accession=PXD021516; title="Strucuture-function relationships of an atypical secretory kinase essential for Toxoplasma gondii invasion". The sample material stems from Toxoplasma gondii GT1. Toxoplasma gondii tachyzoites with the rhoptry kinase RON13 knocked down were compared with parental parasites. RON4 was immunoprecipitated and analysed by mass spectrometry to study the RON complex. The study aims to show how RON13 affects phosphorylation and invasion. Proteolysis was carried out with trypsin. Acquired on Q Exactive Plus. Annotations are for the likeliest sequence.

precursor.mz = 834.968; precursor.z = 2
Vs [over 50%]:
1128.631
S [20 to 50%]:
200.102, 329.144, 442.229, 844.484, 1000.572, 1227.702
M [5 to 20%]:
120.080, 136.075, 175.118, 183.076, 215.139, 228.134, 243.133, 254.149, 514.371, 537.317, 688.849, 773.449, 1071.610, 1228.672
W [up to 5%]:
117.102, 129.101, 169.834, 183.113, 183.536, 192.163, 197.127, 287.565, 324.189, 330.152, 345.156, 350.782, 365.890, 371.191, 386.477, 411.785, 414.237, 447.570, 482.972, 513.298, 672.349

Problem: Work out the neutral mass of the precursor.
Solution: M = (m/z − 1.00728) × 2 = 1667.921 Da.

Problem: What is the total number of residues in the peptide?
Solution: It contains 17 residues.

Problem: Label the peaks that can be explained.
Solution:
175.118  y1 +R
514.371  y4 +ILL
773.449  y7 +SGD
844.484  y8 +A
1000.572  y10 +GV
1071.610  y11 +A
1128.631  y12 +G
1227.702  y13 +V
200.102  b2 +AQ
329.144  b3 +E
442.229  b4 +L
414.237  y8-NH3++
183.076  b2-NH3
215.139  internal EL-CO
228.134  internal VGA
243.133  internal EL
371.191  internal QEL

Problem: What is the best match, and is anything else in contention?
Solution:
1. AQELVGAGVASGDILLR - confident, 99%

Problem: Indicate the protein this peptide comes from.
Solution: Uncharacterized protein (TGGT1_309760, S7US82), residues 129 to 145.

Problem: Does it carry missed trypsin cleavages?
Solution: No missed cleavages.